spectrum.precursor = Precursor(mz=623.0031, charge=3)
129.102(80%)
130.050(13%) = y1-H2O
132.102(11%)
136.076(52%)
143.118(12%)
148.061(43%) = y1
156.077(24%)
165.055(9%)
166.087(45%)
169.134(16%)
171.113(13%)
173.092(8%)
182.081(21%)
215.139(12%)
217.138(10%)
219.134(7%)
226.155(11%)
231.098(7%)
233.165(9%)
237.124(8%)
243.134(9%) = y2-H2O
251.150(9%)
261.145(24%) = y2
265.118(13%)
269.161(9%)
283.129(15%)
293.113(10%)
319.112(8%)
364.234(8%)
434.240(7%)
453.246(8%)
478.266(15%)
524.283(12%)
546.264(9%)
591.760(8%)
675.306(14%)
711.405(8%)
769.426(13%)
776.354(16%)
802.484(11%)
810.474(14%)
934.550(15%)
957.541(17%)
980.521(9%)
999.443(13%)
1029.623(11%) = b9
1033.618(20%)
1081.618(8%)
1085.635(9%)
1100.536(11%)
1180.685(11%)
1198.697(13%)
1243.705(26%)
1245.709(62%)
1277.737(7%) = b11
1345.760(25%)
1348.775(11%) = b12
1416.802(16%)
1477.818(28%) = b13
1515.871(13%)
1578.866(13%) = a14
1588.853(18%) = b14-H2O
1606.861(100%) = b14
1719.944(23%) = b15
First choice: DAKRFIGKIFTAEELE
P(correct): 90%
Other contenders: none
Formula: C85H135N21O26; Mass error: -0.7 ppm; Cleavages seen: 6 of 15; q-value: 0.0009; Stretches of unproven order: D1-I9, F10-T11

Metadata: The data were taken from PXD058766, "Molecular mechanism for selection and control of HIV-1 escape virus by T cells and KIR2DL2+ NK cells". Organisms in this study: Homo sapiens and Human immunodeficiency virus 1. The sample: strain: CD4.221-C*12:02; material: B lymphoblastoid cells; treatment: HIV-1 NL4-3 PolV472A infection; genotype: virus Pol V472A mutant; time: 3 days post infection; extract: HLA class I peptides (W6/32 immunoprecipitation); fraction: even fraction pool. The workflow contained no protease digestion step. The instrument was Q Exactive HF.